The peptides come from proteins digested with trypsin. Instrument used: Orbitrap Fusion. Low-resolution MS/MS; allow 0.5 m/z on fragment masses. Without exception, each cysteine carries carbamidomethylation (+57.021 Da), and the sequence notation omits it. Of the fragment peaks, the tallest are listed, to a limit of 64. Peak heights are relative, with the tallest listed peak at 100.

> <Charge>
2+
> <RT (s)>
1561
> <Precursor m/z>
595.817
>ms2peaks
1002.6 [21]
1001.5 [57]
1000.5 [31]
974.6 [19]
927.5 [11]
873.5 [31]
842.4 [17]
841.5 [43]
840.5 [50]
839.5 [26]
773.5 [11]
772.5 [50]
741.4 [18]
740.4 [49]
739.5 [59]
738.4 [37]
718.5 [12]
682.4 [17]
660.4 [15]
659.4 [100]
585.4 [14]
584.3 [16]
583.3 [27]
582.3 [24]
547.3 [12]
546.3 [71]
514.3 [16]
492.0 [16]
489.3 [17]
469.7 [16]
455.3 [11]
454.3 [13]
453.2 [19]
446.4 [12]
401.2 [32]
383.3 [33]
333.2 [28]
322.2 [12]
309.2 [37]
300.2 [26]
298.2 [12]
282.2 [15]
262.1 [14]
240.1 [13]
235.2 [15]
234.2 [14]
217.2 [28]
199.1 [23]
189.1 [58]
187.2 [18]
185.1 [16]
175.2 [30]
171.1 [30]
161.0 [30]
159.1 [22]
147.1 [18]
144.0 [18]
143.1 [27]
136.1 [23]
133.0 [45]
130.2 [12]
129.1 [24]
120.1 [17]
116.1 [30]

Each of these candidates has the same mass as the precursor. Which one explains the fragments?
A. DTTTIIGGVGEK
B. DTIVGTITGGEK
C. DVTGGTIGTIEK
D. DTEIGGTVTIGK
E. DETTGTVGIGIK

Best fit: A

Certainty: 0.99
Peak labels:
y7: 659.4
y6: 546.3
a2: 189.1
b9-H2O: 840.5
y8: 772.5
b4-H2O: 401.2
y9: 873.5
y3: 333.2
b2: 217.2
b3-H2O: 300.2
y1-H2O: 129.1
b2-H2O: 199.1
y10: 974.6
y1: 147.1
y5: 489.3
b5-H2O: 514.3
y7 isotope: 660.4
y6 isotope: 547.3
y8 isotope: 773.5